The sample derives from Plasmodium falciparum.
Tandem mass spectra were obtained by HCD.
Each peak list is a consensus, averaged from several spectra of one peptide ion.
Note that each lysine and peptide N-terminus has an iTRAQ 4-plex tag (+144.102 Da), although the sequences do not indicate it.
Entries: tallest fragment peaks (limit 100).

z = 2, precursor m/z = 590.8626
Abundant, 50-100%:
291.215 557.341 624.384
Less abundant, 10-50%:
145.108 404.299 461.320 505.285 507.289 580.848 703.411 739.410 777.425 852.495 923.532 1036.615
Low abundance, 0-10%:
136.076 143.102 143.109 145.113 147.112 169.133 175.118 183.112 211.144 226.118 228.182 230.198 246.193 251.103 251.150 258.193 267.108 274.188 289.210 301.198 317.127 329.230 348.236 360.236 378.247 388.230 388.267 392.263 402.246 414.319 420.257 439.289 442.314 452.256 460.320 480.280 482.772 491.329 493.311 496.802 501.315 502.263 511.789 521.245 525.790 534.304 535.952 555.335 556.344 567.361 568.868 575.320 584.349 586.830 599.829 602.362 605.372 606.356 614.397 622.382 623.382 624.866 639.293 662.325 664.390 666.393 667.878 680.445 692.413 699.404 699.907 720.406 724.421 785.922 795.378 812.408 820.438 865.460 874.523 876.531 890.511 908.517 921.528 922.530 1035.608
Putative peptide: LAIDYGIK (almost certain)
Modified residues: only the fixed ones
Elemental formula: C50[13C]6H93N11[15N]2O14
Peak labels: 136.076 (Y immonium) | 145.108 (tag ion) | 230.198 (a1) | 258.193 (b1) | 274.188 (y1-NH3) | 291.215 (y1) | 329.230 (b2) | 404.299 (y2) | 414.319 (a3) | 442.314 (b3) | 461.320 (y3) | 557.341 (b4) | 624.384 (y4) | 692.413 (a5) | 720.406 (b5) | 739.410 (y5) | 777.425 (b6) | 852.495 (y6) | 890.511 (b7) | 923.532 (y7)